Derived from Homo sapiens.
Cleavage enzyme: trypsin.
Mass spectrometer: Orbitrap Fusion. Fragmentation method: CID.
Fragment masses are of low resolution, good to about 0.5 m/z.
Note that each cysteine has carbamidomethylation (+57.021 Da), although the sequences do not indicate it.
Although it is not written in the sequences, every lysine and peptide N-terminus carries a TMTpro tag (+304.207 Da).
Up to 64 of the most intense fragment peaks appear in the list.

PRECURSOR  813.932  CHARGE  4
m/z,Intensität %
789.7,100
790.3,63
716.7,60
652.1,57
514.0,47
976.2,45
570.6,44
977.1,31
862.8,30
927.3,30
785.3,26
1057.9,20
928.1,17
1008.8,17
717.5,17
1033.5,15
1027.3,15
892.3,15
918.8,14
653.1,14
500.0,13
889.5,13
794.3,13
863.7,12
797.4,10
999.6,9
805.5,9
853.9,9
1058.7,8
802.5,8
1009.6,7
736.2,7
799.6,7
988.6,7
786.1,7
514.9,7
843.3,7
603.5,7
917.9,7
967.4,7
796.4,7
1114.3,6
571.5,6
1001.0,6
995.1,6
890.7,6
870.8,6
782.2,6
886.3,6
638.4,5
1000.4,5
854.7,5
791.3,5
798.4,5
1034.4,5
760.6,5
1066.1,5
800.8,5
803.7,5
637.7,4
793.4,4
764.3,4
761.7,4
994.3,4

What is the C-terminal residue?
Arginine, symbol R.

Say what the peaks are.
716.7 → y9^2
892.3 → y12^2
976.2 → y14^2
1057.9 → y15^2
760.6 → b4
889.5 → b5
514.0 → b6^2
570.6 → b7^2
652.1 → b8^2
862.8 → b13-H3PO4^2
927.3 → y13^2 or y14-H3PO4^2
789.7 → prec-H3PO4^4
890.7 → b5 iso1

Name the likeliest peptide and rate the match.
LTIQEHLYPAPSS(ph)PEKEQLLDR
Confidence: 85%
Not ruled out: LTIQEHLYPAPS(ph)SPEKEQLLDR (confidence 10%)
Positional isomers that this scan does not fully resolve.

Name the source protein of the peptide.
Protein FAM171A1 (FAM171A1, Q5VUB5), residues 513 to 534.

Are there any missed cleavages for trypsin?
1, namely after K16.